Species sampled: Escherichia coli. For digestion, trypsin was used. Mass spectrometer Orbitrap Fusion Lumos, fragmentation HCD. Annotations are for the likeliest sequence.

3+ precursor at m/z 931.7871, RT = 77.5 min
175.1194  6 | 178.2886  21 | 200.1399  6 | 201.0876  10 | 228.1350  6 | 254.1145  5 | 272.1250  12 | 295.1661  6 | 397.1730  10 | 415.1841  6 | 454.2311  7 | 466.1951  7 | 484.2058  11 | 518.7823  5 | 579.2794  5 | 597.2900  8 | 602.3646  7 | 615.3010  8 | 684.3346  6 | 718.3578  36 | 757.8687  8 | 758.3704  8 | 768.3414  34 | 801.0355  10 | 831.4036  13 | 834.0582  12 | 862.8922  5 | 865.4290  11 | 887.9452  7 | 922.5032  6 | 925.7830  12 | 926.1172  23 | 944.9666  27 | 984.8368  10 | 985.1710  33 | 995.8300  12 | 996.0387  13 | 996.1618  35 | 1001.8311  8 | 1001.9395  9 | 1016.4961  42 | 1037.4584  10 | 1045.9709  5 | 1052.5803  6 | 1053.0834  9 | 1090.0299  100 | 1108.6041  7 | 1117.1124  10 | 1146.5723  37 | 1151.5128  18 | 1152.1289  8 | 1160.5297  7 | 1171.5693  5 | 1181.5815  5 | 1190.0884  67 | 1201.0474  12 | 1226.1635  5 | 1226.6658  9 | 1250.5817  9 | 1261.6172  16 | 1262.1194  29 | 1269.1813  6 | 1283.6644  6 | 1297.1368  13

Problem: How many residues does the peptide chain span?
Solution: The peptide has 24 residues.

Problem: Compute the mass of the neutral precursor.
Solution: The calculation (m/z − 1.00728) × 3 returns 2792.339 Da.

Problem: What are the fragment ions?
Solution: 175.1194 -> y1, 602.3646 -> y6, 518.7823 -> y9++, 684.3346 -> y12++, 757.8687 -> y13++, 831.4036 -> y14++, 887.9452 -> y15++, 944.9666 -> y16++, 1016.4961 -> y17++, 1090.0299 -> y18++, 1146.5723 -> y19++, 1190.0884 -> y20++, 1261.6172 -> y21++, 1297.1368 -> y22++, 201.0876 -> b2, 272.1250 -> b3, 415.1841 -> b4, 615.3010 -> b6, 1181.5815 -> y20-NH3++, 254.1145 -> b3-H2O, 397.1730 -> b4-H2O, 484.2058 -> b5-H2O, 597.2900 -> b6-H2O, 925.7830 -> precursor-H2O+++, 926.1172 -> precursor-NH3+++, 200.1399 -> internal-NL-CO, 228.1350 -> internal-NL, 758.3704 -> y13++ iso1, 1262.1194 -> y21++ iso1

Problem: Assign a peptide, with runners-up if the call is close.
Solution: EAAE[Methyl]SLFE[Methyl]NLFFSEDRYDLSAVGR 0.90

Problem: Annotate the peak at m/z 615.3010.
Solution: What appears at m/z 615.3010 is b6, namely the first 6 residues (EAAESL), charge 1+.